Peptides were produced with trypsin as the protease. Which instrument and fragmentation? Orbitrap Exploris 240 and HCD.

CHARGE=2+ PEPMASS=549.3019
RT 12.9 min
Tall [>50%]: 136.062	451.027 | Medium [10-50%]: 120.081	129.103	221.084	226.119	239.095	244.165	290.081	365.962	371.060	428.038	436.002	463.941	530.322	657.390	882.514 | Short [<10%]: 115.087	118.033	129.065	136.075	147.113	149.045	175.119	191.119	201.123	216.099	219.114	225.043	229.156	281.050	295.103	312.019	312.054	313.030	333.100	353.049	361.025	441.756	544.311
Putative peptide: TNPQLGAATPK
Match confidence: 90%
Other contenders: -
Monoisotopic mass: 1096.5877 Da
Precursor mass error: +1.4 ppm
Share of listed intensity explained: 13%
Backbone bonds with an ion: 5 of 10
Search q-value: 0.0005
Peak assignments:
129.103	y1-H2O
147.113	y1
216.099	b2
244.165	y2
441.756	y9²⁺
544.311	y6
657.390	y7
882.514	y9